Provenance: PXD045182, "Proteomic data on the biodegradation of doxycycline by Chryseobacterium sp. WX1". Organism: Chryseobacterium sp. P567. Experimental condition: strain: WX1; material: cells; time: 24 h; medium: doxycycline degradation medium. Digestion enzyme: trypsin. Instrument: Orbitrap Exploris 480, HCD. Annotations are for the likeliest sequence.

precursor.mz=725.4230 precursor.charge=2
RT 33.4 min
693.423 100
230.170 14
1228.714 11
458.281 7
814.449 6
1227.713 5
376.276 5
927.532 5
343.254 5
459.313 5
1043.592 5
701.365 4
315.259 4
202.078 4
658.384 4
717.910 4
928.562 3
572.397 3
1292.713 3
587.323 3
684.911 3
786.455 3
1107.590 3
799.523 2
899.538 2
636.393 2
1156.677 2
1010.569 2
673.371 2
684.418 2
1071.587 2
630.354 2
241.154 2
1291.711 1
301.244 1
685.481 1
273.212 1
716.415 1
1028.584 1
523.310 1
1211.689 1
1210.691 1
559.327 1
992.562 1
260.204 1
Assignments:
376.276 → y1 +K(tmt)
523.310 → y2 +M(ox)
636.393 → y3 +L
992.562 → y6 +ENL
1107.590 → y7 +D
343.254 → b1 +(tmt)-I
458.281 → b2 +D
587.323 → b3 +E
701.365 → b4 +N
814.449 → b5 +L
927.532 → b6 +L
459.313 → y2-CH4SO
572.397 → y3-CH4SO
685.481 → y4-CH4SO
799.523 → y5-CH4SO
928.562 → y6-CH4SO
1043.592 → y7-CH4SO
1010.569 → b7-CH4SO
315.259 → a1
559.327 → a3
673.371 → a4
786.455 → a5
899.538 → a6
693.423 → parent-CH4SO^2
716.415 → parent-H2O^2
230.170 → whole tag
Peptide: (tmt)-IDENLLM(ox)K(tmt) (0.99)
Mods: a TMT 6/10/11-plex tag on the N-terminus, oxidation on M7 and a TMT 6/10/11-plex tag on K8 | Molecular formula: C58[13C]8H114N12[15N]2O19S | Calculated mass: 1448.8314 Da | Explained intensity: 79% | Cleavages seen: 7 of 7 | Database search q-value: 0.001 | Precursor neutral mass: 1448.831 Da | Order not fixed by the main ion series: none